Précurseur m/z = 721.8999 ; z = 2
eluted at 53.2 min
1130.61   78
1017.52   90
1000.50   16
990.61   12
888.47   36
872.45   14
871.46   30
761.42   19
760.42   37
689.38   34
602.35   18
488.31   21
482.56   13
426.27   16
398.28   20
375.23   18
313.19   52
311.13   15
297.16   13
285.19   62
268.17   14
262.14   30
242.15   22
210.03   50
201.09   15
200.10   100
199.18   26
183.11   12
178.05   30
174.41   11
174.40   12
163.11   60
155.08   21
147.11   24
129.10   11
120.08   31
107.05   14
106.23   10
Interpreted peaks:
b3	200.10
y9	1017.52
y10	1130.61
a4	285.19
b4	313.19
y7	760.42
y8	888.47
y6	689.38
y8-NH3	871.46
y2	262.14
y1	147.11
internal GAL	242.15
y4	488.31
a5	398.28
y5	602.35
y3	375.23
y9-NH3	1000.50
b5	426.27
y1-H2O	129.10
Peptide matches:
1. AGALLEQASNLLDK: 90%
PTMs: none | Molecular formula: C62H107N17O22 | Theoretical neutral mass: 1441.7777 Da | Bonds covered: 11 of 13 | Observed mass: 1441.785 Da | Termini: one end was not made by the enzyme

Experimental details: The peptides come from proteins digested with trypsin. For these measurements the instrument was Q Exactive and fragmentation was done by HCD.